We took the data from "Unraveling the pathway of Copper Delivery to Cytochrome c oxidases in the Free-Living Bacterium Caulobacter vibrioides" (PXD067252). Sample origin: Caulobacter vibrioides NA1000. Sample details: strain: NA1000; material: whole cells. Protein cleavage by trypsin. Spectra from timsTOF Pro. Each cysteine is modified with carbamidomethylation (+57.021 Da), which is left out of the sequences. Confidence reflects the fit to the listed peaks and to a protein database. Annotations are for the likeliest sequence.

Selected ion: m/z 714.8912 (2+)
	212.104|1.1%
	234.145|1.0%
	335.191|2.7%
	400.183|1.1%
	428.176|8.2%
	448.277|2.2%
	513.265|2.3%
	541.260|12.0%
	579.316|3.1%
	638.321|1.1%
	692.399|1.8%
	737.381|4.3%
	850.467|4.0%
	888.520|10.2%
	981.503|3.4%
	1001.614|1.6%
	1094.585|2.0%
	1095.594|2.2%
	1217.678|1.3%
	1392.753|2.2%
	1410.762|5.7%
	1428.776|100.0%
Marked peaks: y2+ = 234.145; y3+ = 335.191; y4+ = 448.277; y5+ = 579.316; y6+ = 692.399; y8+ = 888.520; y9+ = 1001.614; y11+ = 1217.678; b2+ = 212.104; b4+ = 428.176; b5+ = 541.260; b6+ = 638.321; b7+ = 737.381; b8+ = 850.467; b9+ = 981.503; b10+ = 1094.585; a4+ = 400.183; a5+ = 513.265; precursor+ = 1428.776; b10+ M+1 = 1095.594
Best match: QT[-18.0106]SEIPVIMLTSK (high, 85%); alternatively none of these (very low, 15%)
PTMs: dehydration on T2
Theoretical neutral mass: 1427.7694 Da
Precursor mass error: -1.1 ppm
Intensity explained: 95%
Protein's organism: Caulobacter vibrioides